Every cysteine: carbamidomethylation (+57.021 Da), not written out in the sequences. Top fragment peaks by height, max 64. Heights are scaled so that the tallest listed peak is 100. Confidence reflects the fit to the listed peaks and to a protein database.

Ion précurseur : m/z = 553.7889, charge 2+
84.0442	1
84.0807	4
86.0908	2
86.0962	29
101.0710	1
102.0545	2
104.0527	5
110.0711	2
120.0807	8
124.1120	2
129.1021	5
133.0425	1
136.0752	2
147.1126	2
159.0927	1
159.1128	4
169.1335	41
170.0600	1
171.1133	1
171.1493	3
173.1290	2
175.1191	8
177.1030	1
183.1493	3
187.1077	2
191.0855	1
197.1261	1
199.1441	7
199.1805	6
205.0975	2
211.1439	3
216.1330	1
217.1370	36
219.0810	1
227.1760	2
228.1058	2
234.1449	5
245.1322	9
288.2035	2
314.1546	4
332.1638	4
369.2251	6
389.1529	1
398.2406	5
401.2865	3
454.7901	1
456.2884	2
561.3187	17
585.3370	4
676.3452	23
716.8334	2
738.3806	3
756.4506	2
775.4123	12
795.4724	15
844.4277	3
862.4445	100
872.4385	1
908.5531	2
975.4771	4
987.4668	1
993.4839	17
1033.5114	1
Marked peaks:
86.0962: Imm-L/I
104.0527: Imm-M
133.0425: Imm-C(cam)
159.1128: int. SV-CO
175.1191: y_1
187.1077: int. SV
191.0855: int. MS-CO
199.1805: int. LL-CO
217.1370: a_2
219.0810: int. MS
227.1760: int. LL
245.1322: b_2
288.2035: y_2
314.1546: b_3-H2O
332.1638: b_3
401.2865: y_3
561.3187: y_4
676.3452: y_5
775.4123: y_6
844.4277: y_7-H2O
862.4445: y_7
975.4771: y_8-H2O
993.4839: y_8
Top candidate: LMSVDCLLR, probability 0.99
PTMs: only the fixed ones
Intensity explained: 65%
Bond coverage: 8 of 8
Protein: Cysteine repeat modular protein A (TGRH88_069420, A0A7J6K144)
Residues the ladder does not order: none

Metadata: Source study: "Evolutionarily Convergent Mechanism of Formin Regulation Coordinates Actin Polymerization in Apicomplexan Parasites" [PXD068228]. The sample derives from Toxoplasma gondii ME49. Recorded for this sample: strain: ME49; extract: in-gel tryptic digest. For digestion, trypsin was used. Instrument | Orbitrap Eclipse.